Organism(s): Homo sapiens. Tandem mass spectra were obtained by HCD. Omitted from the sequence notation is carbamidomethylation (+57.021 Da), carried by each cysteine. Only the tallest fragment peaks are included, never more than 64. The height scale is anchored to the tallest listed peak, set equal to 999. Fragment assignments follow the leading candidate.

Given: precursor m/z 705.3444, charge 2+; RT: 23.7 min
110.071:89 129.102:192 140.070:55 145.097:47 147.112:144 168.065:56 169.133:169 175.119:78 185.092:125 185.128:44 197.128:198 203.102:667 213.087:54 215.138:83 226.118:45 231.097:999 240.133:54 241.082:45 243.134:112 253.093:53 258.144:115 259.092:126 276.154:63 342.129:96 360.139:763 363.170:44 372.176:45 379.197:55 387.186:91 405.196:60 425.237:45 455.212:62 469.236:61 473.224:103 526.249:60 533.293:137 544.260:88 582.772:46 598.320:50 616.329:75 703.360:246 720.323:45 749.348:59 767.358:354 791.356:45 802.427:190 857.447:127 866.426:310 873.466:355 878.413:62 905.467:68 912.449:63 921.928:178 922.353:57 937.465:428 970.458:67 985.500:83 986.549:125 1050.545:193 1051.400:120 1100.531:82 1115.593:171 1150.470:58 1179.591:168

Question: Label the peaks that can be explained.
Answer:
y1 +K	147.112
y2 +E	276.154
y3 +E	405.196
y4 +K	533.293
y6 +SM(ox)	767.358
y7 +V	866.426
y8 +A	937.465
y8++	469.236
y9 +L	1050.545
y10 +E	1179.591
b2 +TE	231.097
b3 +E	360.139
b4 +L	473.224
b5 +A	544.260
y1-H2O	129.102
y2-H2O	258.144
y3-H2O	387.186
y5-CH4SO	616.329
y6-CH4SO	703.360
y6-H2O	749.348
y7-CH4SO	802.427
y8-CH4SO	873.466
y9-CH4SO	986.549
y10-CH4SO	1115.593
b2-H2O	213.087
b3-H2O	342.129
b4-H2O	455.212
b5-H2O	526.249
a2	203.102
int LA	185.128
int EL-CO	215.138
int EE-H2O	241.082
int EL	243.134
int EE	259.092
int SM(ox)K	363.170
int EEL	372.176

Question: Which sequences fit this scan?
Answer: TEELAVSM(ox)KEEK
Reliability: 99%

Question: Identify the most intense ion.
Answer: m/z 231.097 = b2; the first 2 residues (TE), charge 1+.

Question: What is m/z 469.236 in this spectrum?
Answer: At m/z 469.236: y8++, corresponding to the last 8 residues (AVSMKEEK), charge 2+.

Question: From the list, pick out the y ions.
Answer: y1, y2, y3, y4, y6, y7, y8, y9 and y10.

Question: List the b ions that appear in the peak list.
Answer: b2, b3, b4 and b5.